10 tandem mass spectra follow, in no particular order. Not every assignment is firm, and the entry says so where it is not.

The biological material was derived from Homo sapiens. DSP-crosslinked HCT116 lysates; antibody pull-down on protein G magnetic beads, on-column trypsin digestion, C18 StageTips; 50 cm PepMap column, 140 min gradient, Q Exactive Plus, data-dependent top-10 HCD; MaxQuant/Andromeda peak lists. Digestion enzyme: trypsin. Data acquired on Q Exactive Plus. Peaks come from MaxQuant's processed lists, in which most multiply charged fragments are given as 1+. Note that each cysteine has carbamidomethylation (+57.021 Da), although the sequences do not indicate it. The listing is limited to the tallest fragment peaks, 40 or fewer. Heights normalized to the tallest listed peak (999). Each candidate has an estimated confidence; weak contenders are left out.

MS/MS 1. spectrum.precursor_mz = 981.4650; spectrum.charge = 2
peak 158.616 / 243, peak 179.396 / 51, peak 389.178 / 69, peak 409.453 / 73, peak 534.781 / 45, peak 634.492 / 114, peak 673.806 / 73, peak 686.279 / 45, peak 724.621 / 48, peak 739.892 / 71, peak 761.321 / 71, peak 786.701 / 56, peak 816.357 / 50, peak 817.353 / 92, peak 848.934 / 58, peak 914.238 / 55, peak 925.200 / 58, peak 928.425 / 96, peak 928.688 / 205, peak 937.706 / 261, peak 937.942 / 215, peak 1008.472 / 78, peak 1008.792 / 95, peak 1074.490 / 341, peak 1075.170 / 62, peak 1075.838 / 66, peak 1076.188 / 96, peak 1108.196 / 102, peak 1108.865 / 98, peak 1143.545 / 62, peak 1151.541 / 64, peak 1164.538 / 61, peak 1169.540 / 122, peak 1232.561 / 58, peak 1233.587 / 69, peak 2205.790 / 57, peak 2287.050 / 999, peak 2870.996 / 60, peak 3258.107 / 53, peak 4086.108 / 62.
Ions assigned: -
Top candidate: no peptide assigned

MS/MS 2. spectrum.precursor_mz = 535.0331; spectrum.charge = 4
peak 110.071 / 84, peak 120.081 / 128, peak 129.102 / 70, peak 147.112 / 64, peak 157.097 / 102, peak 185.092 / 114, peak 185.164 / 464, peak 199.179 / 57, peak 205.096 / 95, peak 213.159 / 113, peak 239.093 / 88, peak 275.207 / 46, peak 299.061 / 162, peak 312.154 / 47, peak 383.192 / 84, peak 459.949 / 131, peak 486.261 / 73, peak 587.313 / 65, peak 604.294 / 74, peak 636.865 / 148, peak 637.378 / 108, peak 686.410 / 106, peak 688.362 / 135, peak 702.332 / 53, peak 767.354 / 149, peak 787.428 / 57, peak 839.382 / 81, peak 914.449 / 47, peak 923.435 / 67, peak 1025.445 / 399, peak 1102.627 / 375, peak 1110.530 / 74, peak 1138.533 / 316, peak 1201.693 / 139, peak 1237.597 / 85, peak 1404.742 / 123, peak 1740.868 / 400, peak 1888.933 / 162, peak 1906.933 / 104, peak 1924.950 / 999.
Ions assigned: -
Top candidate: unidentified

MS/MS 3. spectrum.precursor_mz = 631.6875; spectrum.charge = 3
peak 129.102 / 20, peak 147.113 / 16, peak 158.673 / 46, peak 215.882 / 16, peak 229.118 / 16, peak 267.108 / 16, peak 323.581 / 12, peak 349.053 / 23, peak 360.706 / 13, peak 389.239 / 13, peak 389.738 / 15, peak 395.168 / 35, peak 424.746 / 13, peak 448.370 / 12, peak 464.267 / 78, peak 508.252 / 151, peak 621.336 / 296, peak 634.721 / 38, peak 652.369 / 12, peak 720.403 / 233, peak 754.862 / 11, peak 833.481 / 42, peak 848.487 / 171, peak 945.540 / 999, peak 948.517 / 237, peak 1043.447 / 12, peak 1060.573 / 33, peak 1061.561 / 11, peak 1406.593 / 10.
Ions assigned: y1 147.11; y7 848.49; y7++ 424.75; y8 945.54; y9 1060.57; b2 267.11; b3 395.17; b4 508.25; b5 621.34; b6 720.40; b6++ 360.71; b7 833.48; b8 948.52; y1-H2O 129.10; y8-H2O++ 464.27; int(LD) 229.12; int(PPTDLK) 652.37
Top candidate: HEQILVLDPPTDLKFK
Estimated confidence: 99%

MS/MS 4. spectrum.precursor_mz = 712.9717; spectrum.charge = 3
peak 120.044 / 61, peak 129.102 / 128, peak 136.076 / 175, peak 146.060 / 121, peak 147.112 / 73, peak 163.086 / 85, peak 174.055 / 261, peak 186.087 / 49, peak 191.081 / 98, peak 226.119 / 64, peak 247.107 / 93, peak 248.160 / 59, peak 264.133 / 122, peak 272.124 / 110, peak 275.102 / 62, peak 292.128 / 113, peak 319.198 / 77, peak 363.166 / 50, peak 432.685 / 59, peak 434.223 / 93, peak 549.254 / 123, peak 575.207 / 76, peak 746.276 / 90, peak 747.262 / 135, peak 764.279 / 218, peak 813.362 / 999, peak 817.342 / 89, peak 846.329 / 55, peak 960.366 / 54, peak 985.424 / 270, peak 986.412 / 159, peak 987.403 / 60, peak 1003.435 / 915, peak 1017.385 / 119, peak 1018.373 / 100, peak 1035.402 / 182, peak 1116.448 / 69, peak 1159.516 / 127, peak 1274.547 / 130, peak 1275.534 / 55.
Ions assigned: y1 147.11; y2 248.16; y17++ 1003.44; y1-H2O 129.10; b17-NH3++ 987.40
Top candidate: MHDECTPQQTMSSIQDTK
Estimated confidence: 60%

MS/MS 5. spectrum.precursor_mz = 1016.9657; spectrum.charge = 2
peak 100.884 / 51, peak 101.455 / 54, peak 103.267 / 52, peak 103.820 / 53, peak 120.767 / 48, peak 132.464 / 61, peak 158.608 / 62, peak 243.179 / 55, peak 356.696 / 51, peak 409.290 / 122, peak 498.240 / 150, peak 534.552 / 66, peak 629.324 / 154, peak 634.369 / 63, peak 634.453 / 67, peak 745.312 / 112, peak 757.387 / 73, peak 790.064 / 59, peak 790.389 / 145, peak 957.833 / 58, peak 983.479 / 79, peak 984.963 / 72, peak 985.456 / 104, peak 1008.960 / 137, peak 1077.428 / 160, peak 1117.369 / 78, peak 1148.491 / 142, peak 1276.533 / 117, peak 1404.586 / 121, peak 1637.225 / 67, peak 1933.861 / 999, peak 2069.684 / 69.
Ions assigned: y7 745.31; y11 1077.43; y12 1148.49; y13 1276.53; y14 1404.59; b6 629.32; b7 757.39; b5-H2O 498.24; prec-CH4SO++ 984.96; prec-CH4SO++ isotope 985.46
Top candidate: TPMSVLQQAGGSMM[+15.9949]DGPGPR
Estimated confidence: 45%
Other contenders: TPMSVLQQAGGSM[+15.9949]MDGPGPR (15%)
Positional isomers that this scan does not fully resolve.

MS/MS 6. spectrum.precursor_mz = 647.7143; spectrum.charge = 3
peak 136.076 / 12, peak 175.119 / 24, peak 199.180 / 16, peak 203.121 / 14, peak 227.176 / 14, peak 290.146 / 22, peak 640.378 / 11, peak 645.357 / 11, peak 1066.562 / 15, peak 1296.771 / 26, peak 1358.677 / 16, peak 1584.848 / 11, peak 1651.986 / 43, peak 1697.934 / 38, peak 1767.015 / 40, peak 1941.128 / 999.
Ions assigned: y1 175.12; y2 290.15; y5 645.36; b2 227.18; b11 1296.77; b14 1651.99; b15 1767.02; y13-NH3 1584.85; y14-NH3 1697.93; b11-NH3++ 640.38; a2 199.18; prec 1941.13
Top candidate: IILTARPFRLDLLEDR
Estimated confidence: 90%

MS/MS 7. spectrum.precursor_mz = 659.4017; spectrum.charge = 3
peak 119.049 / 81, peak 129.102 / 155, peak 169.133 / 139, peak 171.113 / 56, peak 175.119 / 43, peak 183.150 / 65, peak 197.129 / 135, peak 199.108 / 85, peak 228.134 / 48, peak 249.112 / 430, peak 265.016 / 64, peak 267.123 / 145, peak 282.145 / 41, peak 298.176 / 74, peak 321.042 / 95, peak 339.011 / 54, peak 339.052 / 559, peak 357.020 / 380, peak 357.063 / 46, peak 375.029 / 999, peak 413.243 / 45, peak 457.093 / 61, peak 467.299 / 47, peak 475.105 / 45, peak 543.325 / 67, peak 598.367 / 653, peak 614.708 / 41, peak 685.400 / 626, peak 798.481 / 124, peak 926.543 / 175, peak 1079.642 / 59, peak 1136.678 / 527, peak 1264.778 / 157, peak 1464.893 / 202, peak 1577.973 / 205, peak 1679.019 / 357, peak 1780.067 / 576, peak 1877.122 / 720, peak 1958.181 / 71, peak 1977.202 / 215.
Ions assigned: y1 175.12; y5 598.37; y6 685.40; y7 798.48; y9 926.54; y11 1136.68; y12 1264.78; y14 1464.89; y15 1577.97; y16 1679.02; y17 1780.07; y18 1877.12; b2 197.13; b3 298.18; a2 169.13; int(LG) 171.11; int(PT) 199.11; int(LN) 228.13; int(PTTL) 413.24
Top candidate: VPTTLSIKPLGAISPVLNR
Estimated confidence: 99%

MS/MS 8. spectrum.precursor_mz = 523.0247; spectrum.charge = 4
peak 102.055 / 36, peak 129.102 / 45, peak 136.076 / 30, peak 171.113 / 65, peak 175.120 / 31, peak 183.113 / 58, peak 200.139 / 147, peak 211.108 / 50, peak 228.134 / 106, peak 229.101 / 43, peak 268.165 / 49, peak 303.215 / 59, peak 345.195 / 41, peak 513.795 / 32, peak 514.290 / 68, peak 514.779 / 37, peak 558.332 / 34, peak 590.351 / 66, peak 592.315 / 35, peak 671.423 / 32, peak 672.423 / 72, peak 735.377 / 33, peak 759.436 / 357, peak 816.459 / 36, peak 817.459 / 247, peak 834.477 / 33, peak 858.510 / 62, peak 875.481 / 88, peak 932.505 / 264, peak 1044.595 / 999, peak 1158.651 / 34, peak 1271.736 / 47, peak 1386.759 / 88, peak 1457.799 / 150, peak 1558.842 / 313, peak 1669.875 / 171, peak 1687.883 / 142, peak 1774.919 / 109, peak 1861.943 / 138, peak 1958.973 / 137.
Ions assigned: y1 175.12; y9 1158.65; y10 1271.74; y11 1386.76; y12 1457.80; y13 1558.84; y14 1687.88; y15 1774.92; y15+++ 592.32; y16 1861.94; b2 228.13; y8-NH3++ 514.78; y14-H2O 1669.88; y17-NH3 1958.97; b2-NH3 211.11; a2 200.14; immonium E 102.06
Top candidate: LNSSETADLLKEKDEQIR
Estimated confidence: 99%

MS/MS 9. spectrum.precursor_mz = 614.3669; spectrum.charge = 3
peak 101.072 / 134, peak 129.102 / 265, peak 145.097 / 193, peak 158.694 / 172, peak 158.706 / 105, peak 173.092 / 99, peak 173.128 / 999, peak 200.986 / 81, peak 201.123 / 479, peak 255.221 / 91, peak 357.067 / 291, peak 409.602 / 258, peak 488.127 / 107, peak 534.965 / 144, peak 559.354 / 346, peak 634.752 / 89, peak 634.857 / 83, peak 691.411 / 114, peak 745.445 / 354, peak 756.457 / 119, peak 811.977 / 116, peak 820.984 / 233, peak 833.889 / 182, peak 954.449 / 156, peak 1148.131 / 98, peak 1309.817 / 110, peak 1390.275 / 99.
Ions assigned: y5 559.35; y7 745.45; y14++ 756.46; y15++ 820.98; b2 201.12; y12-NH3++ 634.86; y13-NH3++ 691.41; y15-H2O++ 811.98; a2 173.13; immonium Q 101.07
Top candidate: TVELIKGNLQSVGLTLR
Estimated confidence: 90%

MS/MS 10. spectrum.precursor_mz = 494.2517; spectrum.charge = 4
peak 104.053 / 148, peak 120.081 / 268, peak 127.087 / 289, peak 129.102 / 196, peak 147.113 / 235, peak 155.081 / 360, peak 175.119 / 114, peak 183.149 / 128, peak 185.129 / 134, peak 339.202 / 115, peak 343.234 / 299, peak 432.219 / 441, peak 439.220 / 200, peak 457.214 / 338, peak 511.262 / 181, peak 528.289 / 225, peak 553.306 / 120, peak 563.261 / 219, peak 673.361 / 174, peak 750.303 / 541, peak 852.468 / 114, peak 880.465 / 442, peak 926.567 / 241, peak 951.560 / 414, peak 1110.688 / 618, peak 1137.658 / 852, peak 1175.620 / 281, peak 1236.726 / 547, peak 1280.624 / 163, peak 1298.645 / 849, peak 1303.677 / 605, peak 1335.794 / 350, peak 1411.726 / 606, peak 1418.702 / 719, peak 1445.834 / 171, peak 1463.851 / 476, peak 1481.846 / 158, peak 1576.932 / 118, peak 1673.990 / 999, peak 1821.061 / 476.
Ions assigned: y1 175.12; y3 432.22; y4 563.26; y9 1175.62; y10 1303.68; y11 1418.70; b4 457.21; b11 1298.65; b12 1411.73; b11-H2O 1280.62; immonium M 104.05
Top candidate: GRDQVDQLRTELMQER
Estimated confidence: 99%